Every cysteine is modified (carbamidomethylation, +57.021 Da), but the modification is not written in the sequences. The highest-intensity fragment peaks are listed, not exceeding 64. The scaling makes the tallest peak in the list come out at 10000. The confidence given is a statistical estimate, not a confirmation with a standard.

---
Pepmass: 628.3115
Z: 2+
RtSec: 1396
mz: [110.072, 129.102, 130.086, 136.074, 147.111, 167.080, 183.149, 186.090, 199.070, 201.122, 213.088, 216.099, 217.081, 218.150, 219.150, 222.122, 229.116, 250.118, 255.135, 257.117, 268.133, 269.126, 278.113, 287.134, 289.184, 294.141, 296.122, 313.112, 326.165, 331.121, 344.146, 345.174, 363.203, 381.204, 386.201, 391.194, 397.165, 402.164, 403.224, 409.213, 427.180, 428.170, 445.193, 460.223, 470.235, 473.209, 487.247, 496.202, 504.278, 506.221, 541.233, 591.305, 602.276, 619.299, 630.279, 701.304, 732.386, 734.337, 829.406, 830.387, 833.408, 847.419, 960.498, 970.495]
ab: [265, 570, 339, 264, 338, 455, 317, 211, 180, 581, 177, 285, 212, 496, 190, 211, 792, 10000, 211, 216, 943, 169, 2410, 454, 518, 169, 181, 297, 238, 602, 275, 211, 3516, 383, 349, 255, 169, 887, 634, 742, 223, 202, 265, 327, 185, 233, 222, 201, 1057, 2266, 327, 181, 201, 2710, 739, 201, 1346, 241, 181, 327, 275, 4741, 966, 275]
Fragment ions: 129.102: y_1-H2O, 130.086: y_1-NH3, 147.111: y_1, 199.070: b_2, 201.122: y_2-NH3, 216.099: internal TN, 217.081: internal DT, 218.150: y_2, 229.116: internal ID, 268.133: a_3, 278.113: b_3-H2O, 287.134: internal TNA, 289.184: y_3, 296.122: b_3, 313.112: internal DTN-H2O, 331.121: internal DTN, 344.146: internal DID, 386.201: y_4-NH3, 391.194: b_4-H2O, 403.224: y_4, 409.213: b_4, 445.193: internal DIDT, 487.247: y_5-NH3, 504.278: y_5, 506.221: b_5-H2O, 602.276: y_6-NH3, 619.299: y_6, 732.386: y_7, 734.337: b_7-H2O, 829.406: y_8-H2O, 830.387: y_8-NH3, 847.419: y_8, 960.498: y_9
Leading candidate: (-17.03)-QSPIDIDTNAAK (secure, 99%)
Modified residues: cyclisation to pyroglutamate on the N-terminus
Theoretical neutral mass: 1254.6092 Da
Explained intensity: 55%
Backbone bonds with an ion: 10 of 11
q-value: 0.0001
Residues whose order the peaks leave open: Q1-S2

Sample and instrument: The sample originates from Oryctolagus cuniculus. The sample: strain: paternal line R; material: seminal plasma; extract: 1D SDS-PAGE gel slices, in-gel trypsin digest. The proteins were cleaved with trypsin. The measurements were made on TripleTOF 5600.